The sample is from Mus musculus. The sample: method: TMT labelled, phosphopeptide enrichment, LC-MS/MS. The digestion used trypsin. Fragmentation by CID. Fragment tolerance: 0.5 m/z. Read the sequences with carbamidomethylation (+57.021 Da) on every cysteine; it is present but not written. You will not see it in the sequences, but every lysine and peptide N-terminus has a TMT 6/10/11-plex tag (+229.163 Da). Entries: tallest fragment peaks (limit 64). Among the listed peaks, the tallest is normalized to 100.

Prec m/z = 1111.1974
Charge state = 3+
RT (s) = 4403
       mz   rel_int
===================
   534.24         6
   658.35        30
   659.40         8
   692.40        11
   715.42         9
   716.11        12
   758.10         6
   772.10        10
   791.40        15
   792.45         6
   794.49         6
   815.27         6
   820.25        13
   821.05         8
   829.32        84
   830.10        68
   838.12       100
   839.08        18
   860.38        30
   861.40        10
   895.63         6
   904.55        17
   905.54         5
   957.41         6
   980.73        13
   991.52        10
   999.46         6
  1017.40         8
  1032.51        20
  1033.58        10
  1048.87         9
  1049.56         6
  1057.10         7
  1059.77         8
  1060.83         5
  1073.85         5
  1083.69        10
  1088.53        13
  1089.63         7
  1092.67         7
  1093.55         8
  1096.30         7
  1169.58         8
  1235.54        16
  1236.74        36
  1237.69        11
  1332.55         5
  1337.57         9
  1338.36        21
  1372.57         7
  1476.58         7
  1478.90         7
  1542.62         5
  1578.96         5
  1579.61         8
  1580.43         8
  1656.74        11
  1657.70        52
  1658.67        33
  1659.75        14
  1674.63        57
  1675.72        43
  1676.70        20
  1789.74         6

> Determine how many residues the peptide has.
Residue count: 27.

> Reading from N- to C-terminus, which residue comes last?
R = arginine.

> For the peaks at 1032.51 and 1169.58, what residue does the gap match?
The gap amounts to 137.07; the matching residue is histidine (H) at residue mass 137.06.

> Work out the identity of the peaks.
838.12 is y_15++, 1674.63 is y_15+, 1657.70 is b_12+, 1675.72 is y_15+ 13C, 1236.74 is b_20++, 1658.67 is b_12+ 13C, 860.38 is y_7+, 658.35 is y_5+, 1032.51 is y_9+, 904.55 is b_5+, 1235.54 is b_8+, 791.40 is b_4+, 1088.53 is b_7-H2O+, 980.73 is y_18++, 692.40 is b_3+, 1656.74 is y_15-H2O+, 991.52 is b_6+, 861.40 is y_7+ 13C, 772.10 is b_11++, 1033.58 is y_9+ 13C, 1337.57 is b_22++, 715.42 is b_10++, 1048.87 is y_19++, 659.40 is y_5+ 13C, 1169.58 is y_10+, 1476.58 is y_13+, 1089.63 is b_7-H2O+ 13C, 1372.57 is b_9+, 792.45 is b_4+ 13C, 1789.74 is y_16+, 895.63 is y_16++, 905.54 is b_5+ 13C, 1542.62 is b_11+, 1332.55 is y_11+

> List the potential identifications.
{"FWEVISDEHGIDPTGSYHGDSDLQLER": 0.99}

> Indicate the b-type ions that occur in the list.
b3, b4, b5, b6, b8, b9, b10, b11, b12, b20 and b22.

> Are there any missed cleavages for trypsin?
No, none.

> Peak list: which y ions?
y5, y7, y9, y10, y11, y13, y15, y16, y18 and y19.